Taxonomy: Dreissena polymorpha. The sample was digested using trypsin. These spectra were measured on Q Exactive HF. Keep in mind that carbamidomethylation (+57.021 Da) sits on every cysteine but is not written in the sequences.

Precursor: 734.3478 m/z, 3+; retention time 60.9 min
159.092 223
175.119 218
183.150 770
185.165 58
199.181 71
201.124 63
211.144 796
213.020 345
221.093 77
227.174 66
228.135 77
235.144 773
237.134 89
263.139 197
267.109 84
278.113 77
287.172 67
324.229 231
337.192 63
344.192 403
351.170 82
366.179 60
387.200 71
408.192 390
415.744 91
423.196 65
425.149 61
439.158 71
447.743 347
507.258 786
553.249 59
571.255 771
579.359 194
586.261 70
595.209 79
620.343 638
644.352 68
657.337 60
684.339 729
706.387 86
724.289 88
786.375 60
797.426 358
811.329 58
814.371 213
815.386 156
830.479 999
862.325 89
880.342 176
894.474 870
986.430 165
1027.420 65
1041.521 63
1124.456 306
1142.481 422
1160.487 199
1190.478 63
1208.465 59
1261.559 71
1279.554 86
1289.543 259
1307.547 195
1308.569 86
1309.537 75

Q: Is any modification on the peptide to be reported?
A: Yes, the peptide bears oxidation on M19.

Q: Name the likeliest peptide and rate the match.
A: VYGEVHEGDSSFPLIYGGM[+15.9949]K, probability 99%

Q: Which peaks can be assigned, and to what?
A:
y3 351.170
y4 408.192
y5 571.255
y6 684.339
y7 797.426
y8 894.474
y8++ 447.743
b2 263.139
b7 814.371
b9 986.430
b11 1160.487
b12 1307.547
y3-CH4SO 287.172
y4-CH4SO 344.192
y5-CH4SO 507.258
y6-CH4SO 620.343
y8-CH4SO 830.479
y8-CH4SO++ 415.744
b11-H2O 1142.481
b12-H2O 1289.543
a2 235.144
a7 786.375
a12 1279.554
internal PL-CO 183.150
internal LI-CO 199.181
internal PL 211.144
internal YG 221.093
internal LI 227.174
internal VH 237.134
internal HE 267.109
internal YGG 278.113
internal PLI 324.229
internal EVH 366.179
internal GEVH 423.196
internal YGGM[+15.9949] 425.149
internal HEGD 439.158

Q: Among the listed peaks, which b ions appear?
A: b2, b7, b9, b11 and b12.

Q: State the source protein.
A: Uncharacterized protein (DPMN_031324, A0A9D4RH80), residues 330 to 349.

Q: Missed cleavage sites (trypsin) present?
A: Zero.